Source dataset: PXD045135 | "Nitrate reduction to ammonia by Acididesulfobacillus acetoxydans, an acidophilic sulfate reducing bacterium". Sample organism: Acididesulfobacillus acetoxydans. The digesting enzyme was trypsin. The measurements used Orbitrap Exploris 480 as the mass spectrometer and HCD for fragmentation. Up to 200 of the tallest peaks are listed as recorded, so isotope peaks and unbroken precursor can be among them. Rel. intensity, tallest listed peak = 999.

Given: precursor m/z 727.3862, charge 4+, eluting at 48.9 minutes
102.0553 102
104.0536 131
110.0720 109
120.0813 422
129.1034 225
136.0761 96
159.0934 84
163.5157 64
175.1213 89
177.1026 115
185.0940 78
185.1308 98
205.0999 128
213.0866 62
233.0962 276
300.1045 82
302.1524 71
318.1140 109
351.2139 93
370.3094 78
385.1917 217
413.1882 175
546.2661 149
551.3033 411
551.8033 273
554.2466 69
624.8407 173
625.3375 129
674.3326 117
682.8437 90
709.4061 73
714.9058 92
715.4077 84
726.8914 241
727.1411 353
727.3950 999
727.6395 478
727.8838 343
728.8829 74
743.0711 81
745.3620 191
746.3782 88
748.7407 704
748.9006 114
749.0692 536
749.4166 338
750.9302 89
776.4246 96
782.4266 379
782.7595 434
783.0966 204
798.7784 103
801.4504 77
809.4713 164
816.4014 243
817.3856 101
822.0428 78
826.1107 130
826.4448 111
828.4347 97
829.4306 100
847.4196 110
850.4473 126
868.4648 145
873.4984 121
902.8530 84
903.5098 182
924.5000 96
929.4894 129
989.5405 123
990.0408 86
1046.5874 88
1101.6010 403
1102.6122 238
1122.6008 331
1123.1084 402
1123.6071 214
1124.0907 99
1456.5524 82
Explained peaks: 175.1213 -> y1, 546.2661 -> y5, 674.3326 -> y6, 745.3620 -> y7, 816.4014 -> y8, 929.4894 -> y9, 924.5000 -> y17++, 1122.6008 -> y21++, 748.7407 -> y21+++, 782.4266 -> y22+++, 826.1107 -> y23+++, 318.1140 -> b3, 868.4648 -> b25+++, 300.1045 -> b3-H2O, 413.1882 -> b4-H2O, 102.0553 -> a1, 233.0962 -> a2, 104.0536 -> Imm-M, 136.0761 -> Imm-Y, 749.0692 -> y21+++ M+1, 782.7595 -> y22+++ M+1, 783.0966 -> y22+++ M+2, 826.4448 -> y23+++ M+1, 1123.1084 -> y21++ M+1, 1123.6071 -> y21++ M+2
Assignment: EMGLMTPGLELAKSLYDKLAAQGANER
Conf.: 90%
Other possibilities: none close
Elemental formula: C125H208N34O41S2; Share of listed intensity explained: 38%; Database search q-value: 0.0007; Protein match: 2-hydroxy-3-oxopropionate reductase (DEACI_1128, A0A8S0Y2A9); Protein positions: 256-282; Protein's organism: Acididesulfobacillus acetoxydans